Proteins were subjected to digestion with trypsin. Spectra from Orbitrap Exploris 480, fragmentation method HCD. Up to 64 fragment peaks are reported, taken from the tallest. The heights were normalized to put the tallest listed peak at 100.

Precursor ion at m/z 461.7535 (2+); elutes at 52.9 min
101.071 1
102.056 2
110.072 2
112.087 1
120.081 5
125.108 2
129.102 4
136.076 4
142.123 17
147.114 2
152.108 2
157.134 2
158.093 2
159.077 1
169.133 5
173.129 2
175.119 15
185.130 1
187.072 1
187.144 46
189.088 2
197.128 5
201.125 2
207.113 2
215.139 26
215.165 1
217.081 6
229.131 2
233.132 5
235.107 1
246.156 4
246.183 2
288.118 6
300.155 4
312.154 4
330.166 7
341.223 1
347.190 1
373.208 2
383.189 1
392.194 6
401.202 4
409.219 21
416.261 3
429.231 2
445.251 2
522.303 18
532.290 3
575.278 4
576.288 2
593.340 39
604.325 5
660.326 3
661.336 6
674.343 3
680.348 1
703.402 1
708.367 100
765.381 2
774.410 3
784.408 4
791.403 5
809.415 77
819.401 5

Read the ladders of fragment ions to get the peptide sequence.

The precursor is at m/z 461.7535, its charge is 2+, and its neutral mass is 921.492 Da.

y ladder from the C-terminus, baseline water + proton = 19.018:
y1 175.119: +156.101 = R
y2 246.156: +71.037 = A
y3 409.219: +163.063 = Y
y4 522.303: +113.084 = L/I
y5 593.340: +71.037 = A
y6 708.367: +115.027 = D
y7 809.415: +101.048 = T
MH+ minus the last y ion: 113.08 = L/I

b ladder from the N-terminus, baseline proton = 1.007:
b2 215.139: +214.132 = a gap consistent with L/I + T
b3 330.166: +115.027 = D
b4 401.202: +71.036 = A

The peptide that matches is ITDAIYAR, with a calculated mass of 921.492 Da. These steps cannot tell L from I.

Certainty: secure
Matched peaks:
112.087  imm R-NH3
136.076  imm Y
157.134  int(AI-CO)
158.093  y1-NH3
159.077  int(DA-CO)
175.119  y1
185.130  int(AI)
187.072  int(DA)
187.144  a2
189.088  int(TD-CO)
197.128  b2-H2O
207.113  int(YA-CO)
215.139  b2
217.081  int(TD)
229.131  y2-NH3
235.107  int(YA)
246.156  y2
288.118  int(TDA)
300.155  int(DAI)
312.154  b3-H2O
330.166  b3
373.208  a4
383.189  b4-H2O
392.194  y3-NH3
401.202  b4
409.219  y3
522.303  y4
593.340  y5
708.367  y6
791.403  y7-H2O
809.415  y7